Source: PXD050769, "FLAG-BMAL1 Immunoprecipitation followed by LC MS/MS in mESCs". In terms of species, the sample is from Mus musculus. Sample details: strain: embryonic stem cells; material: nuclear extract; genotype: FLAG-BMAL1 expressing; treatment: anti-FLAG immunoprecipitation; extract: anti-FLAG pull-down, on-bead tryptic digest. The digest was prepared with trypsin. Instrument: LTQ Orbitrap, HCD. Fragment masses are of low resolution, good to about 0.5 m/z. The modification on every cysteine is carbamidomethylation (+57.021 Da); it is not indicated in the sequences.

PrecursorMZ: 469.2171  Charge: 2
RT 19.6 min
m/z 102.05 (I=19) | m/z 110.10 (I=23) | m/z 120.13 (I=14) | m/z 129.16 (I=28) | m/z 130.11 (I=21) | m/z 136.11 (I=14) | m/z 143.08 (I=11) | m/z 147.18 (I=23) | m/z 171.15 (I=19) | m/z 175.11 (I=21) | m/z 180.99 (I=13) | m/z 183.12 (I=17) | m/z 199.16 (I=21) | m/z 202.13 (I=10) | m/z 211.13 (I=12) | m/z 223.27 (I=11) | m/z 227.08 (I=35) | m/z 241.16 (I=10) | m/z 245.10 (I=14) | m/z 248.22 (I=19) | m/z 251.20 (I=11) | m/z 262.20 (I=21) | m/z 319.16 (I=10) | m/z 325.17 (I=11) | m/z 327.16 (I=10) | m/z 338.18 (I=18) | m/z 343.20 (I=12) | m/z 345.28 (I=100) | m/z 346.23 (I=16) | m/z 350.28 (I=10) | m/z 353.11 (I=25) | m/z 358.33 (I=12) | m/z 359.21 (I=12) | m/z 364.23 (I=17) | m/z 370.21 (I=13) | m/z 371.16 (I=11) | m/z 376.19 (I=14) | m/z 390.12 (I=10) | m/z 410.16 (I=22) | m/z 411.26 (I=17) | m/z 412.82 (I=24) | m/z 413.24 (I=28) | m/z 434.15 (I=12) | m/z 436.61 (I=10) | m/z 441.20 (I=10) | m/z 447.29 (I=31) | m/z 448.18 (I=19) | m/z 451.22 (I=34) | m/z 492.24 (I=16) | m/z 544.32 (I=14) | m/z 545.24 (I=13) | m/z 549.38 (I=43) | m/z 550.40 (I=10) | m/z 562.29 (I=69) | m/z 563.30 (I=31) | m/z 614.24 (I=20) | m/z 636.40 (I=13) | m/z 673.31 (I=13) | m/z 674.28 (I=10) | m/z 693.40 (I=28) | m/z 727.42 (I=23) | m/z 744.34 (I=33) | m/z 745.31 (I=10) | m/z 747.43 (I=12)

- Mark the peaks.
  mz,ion
147.18,y1
248.22,y2
345.28,y3
492.24,y4
549.38,y5
636.40,y6
693.40,y7
245.10,b2
129.16,y1-H2O
227.08,b2-H2O
102.05,a1
120.13,immonium F
550.40,y5 isotope

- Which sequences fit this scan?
  EDGSGFPTK
Match confidence: confident, 99%

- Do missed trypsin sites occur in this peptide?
  None present.

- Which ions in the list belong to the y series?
  y1, y2, y3, y4, y5, y6 and y7.

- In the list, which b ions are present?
  b2.